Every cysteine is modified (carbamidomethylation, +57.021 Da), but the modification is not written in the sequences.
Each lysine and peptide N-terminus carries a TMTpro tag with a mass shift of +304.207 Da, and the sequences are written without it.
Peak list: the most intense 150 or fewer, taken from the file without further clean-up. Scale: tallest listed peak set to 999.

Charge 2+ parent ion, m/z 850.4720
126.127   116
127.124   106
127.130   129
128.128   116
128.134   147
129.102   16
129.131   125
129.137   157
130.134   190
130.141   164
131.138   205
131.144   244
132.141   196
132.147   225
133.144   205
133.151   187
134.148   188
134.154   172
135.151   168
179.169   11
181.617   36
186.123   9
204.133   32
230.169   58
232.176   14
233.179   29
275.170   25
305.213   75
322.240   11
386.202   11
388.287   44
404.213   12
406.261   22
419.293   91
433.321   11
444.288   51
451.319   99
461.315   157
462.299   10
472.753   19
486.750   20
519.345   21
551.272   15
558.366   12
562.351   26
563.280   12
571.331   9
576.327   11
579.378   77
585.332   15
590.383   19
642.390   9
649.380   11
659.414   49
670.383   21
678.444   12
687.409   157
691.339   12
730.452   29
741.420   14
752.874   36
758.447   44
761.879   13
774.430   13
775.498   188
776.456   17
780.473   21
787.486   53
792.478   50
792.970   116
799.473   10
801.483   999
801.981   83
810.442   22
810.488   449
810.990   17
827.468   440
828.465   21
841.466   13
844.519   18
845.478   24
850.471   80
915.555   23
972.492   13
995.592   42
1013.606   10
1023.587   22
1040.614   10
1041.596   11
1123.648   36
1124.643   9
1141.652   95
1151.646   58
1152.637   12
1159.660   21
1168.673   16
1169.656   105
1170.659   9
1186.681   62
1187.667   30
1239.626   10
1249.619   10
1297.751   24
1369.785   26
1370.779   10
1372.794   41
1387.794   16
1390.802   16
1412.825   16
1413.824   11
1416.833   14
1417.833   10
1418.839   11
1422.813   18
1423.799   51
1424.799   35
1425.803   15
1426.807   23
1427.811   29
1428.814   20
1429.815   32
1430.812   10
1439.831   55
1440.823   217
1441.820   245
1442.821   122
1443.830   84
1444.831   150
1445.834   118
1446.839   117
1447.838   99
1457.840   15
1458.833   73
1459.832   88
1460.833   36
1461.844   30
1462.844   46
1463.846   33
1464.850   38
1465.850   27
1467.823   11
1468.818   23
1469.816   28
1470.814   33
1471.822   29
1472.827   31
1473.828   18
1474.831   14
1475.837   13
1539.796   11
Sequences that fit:
1) RPEAS(ph)PVQK, probability 99%
Formula: C59[13C]14H125N16[15N]4O23P; Mass error: -1.2 ppm; Source protein: MAP7 domain-containing protein 1 (MAP7D1, Q3KQU3); Position in protein: 406-414; Protein's organism: Homo sapiens; Observed mass: 1698.929 Da; Stretches of unproven order: none
Explained peaks:
126.13: reporter
127.12: reporter
127.13: reporter
128.13: reporter
128.13: reporter
129.13: reporter
129.14: reporter
130.13: reporter
130.14: reporter
131.14: reporter
131.14: reporter
132.14: reporter
132.15: reporter
133.14: reporter
133.15: reporter
134.15: reporter
134.15: reporter
135.15: reporter
305.21: intact tag
433.32: a1
451.32: y1
461.32: b1
558.37: b2
562.35: y2-NH3
563.28: y7-NH3^2
571.33: y8-H3PO4^2
576.33: b8-H3PO4^2
579.38: y2
659.41: a3
670.38: b3-NH3
678.44: y3
687.41: b3
730.45: a4
741.42: b4-NH3
758.45: b4
775.50: y4
801.48: precursor-H3PO4^2
801.98: precursor-H3PO4^2 iso1
827.47: b5-H3PO4
828.47: b5-H3PO4 iso1
841.47: precursor-H2O^2
844.52: y5-H3PO4
850.47: precursor^2
915.56: y6-H3PO4
1023.59: b7-H3PO4
1141.65: y8-H3PO4
1151.65: b8-H3PO4
1239.63: y8
1249.62: b8

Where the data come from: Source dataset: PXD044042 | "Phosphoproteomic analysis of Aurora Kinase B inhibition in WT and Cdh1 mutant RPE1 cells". The sample under study is from Homo sapiens. Recorded for this sample: strain: RPE1; material: cells; tmt mix: wild type and Cdh1 mutant, barasertib and untreated. Digested with trypsin. Spectra were acquired by HCD fragmentation; the instrument was Orbitrap Eclipse.